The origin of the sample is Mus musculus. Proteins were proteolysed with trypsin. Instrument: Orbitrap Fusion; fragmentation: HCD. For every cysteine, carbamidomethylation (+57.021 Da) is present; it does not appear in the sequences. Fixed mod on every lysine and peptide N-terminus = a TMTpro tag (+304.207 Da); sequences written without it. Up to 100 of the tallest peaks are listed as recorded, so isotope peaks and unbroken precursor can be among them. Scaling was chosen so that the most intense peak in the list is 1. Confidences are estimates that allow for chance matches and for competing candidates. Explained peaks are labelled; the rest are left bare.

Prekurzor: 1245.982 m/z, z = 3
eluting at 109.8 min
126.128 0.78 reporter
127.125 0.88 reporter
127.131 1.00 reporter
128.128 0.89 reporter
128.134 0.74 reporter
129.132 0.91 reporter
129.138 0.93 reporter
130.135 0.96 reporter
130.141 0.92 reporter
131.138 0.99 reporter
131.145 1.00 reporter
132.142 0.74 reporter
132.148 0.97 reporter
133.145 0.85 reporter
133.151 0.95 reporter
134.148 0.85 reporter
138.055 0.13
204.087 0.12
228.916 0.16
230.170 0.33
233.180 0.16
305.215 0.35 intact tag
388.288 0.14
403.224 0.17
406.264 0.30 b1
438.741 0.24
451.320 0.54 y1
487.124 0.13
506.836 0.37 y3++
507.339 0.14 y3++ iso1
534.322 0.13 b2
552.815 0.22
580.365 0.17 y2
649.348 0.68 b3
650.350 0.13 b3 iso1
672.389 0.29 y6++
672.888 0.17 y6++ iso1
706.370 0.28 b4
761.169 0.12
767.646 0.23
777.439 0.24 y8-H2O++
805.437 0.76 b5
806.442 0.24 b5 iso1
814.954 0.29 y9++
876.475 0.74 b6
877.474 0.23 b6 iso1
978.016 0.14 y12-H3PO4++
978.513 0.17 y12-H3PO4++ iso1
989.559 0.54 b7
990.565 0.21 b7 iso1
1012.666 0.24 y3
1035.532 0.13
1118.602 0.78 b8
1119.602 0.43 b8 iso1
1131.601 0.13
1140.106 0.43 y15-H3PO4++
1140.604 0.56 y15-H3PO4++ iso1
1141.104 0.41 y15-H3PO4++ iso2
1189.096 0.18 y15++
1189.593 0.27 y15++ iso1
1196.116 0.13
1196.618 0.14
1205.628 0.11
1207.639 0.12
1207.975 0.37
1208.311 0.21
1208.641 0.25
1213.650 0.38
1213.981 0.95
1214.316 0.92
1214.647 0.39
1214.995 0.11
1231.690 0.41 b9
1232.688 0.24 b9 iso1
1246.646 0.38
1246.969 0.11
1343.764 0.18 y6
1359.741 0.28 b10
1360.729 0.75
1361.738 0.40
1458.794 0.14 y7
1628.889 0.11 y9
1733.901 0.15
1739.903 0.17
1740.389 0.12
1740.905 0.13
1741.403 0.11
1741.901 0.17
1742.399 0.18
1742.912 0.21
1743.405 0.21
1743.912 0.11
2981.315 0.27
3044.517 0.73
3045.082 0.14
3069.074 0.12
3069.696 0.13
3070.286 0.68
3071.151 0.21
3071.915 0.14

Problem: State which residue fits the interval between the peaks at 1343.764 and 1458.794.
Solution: gap=115.030; residue=aspartate (D); residue mass=115.027

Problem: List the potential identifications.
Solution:
* TQDGVALEIQPLNS(+79.97)QEGLDSEDKEK (prob. 99%)

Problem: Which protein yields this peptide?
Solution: Plasma membrane calcium-transporting ATPase 4 (Atp2b4, Q6Q477), residues 316 to 340.

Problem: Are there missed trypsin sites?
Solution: Missed after K23; count 1.

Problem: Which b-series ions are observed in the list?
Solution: b1, b2, b3, b4, b5, b6, b7, b8, b9 and b10.